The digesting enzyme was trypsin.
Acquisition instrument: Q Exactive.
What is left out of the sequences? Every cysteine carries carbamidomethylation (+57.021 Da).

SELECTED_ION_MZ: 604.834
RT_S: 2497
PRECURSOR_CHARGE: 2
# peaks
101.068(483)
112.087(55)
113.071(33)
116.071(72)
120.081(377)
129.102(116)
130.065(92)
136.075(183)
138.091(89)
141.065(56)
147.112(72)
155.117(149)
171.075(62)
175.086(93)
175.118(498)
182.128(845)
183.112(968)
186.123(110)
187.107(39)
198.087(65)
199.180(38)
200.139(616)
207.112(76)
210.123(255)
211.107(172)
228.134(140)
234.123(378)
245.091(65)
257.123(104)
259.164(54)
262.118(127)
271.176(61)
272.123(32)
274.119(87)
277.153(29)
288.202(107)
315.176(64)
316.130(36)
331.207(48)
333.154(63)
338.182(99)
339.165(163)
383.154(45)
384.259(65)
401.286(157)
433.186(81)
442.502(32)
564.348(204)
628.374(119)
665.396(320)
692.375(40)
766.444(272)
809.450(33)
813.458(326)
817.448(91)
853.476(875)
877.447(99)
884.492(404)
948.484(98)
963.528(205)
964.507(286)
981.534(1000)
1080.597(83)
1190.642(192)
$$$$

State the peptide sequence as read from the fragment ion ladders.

In neutral form, the 2+ precursor at m/z 604.834 has a mass of 1207.653 Da.

Here is the y series, read from the C-terminus and starting from water plus a proton (19.018):
y1 175.118: +156.100 = R
y2 288.202: +113.084 = L/I
y3 401.286: +113.084 = L/I
y4 564.348: +163.062 = Y
y5 665.396: +101.048 = T
y6 766.444: +101.048 = T
y7 853.476: +87.032 = S
y8 981.534: +128.058 = Q
y9 1080.597: +99.063 = V
From the final y ion to the whole peptide (MH+): 128.06 = Q

matched_peptide = QVQSTTYLIR; calculated_mass = 1207.656 Da. The masses do not tell L from I, so that choice is not read from the ladders.

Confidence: 99%
Matched peaks: 981.53 [y8]; 853.48 [y7]; 200.14 [a2]; 175.12 [y1]; 665.40 [y5]; 964.51 [y8-NH3]; 766.44 [y6]; 210.12 [b2-H2O]; 963.53 [y8-H2O]; 564.35 [y4]; 136.08 [immonium Y]; 211.11 [b2-NH3]; 339.17 [b3-NH3]; 401.29 [y3]; 228.13 [b2]; 288.20 [y2]; 338.18 [b3-H2O]; 1080.60 [y9]; 384.26 [y3-NH3]; 271.18 [y2-NH3]; 112.09 [immonium R-NH3]; 277.15 [int YL]
Probable co-eluting peptide: NFAGQTLM[Oxidation]GVR/2 at m/z 605.31, with 262.12 [b2]; 331.21 [y3]; 333.15 [b3]; 692.38 [y6]; 948.48 [y9]